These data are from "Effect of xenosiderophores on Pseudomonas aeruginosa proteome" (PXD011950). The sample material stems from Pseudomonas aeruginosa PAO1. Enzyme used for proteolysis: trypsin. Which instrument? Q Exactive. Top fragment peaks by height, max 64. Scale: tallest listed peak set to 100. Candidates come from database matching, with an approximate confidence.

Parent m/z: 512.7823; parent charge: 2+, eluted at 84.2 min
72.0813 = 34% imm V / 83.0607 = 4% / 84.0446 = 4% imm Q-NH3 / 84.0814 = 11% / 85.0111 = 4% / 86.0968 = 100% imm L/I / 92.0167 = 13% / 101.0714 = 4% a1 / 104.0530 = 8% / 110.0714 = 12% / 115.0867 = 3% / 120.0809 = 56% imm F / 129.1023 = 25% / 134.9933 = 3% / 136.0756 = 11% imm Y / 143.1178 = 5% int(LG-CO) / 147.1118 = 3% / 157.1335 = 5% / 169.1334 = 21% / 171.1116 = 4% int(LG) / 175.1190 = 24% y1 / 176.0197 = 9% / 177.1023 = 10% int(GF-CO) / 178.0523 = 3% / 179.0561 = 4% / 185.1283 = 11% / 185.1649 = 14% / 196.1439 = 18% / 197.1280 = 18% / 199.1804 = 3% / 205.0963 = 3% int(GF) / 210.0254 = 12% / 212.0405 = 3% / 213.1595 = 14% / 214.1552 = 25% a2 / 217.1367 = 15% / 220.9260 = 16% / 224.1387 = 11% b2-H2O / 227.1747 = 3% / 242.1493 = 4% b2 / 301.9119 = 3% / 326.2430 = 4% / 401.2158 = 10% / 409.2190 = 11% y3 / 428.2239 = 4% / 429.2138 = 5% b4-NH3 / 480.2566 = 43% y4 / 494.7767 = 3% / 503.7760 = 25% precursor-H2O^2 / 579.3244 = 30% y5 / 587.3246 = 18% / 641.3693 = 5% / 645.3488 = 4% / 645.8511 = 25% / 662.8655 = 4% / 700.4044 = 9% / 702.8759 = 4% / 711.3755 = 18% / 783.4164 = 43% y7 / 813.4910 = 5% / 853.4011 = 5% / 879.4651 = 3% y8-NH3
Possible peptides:
1) QLGFVAAYR, 98%
Molecular formula: C48H73N13O12
Calculated monoisotopic mass: 1023.5502 Da
Error: -0.1 ppm
Protein: Type VI secretion system lipoprotein TssJ (PA0080, Q9I752)
Protein positions: 108-116
Protein's organism: Pseudomonas aeruginosa